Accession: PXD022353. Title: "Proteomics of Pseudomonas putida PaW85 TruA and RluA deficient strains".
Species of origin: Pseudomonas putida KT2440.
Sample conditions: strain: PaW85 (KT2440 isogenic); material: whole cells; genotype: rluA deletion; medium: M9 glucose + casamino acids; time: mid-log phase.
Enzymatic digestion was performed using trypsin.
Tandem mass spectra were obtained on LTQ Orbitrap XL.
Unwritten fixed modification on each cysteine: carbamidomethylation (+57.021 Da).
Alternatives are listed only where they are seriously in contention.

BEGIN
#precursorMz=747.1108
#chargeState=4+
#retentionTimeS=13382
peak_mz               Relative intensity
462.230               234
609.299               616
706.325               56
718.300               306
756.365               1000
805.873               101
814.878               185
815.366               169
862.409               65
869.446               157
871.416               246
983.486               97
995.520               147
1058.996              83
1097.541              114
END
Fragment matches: y6 = 756.365 | y5 = 609.299 | b6 = 718.300 | b16(2+) = 871.416 | y4 = 462.230 | b15(2+) = 814.878 | b7 = 815.366 | y7 = 869.446 | y9 = 1097.541 | b15-H2O(2+) = 805.873 | y8 = 983.486 | b19(2+) = 1058.996 | b16-H2O(2+) = 862.409 | b19(3+) = 706.325
Sequence: MM(ox)RPGEPPTKDAAETLFNNLFFSAER - 55%; alternatively M(ox)MRPGEPPTKDAAETLFNNLFFSAER - 35%
The site of the modification is ambiguous.
Taxon: Pseudomonas putida | Precursor neutral mass: 2984.414 Da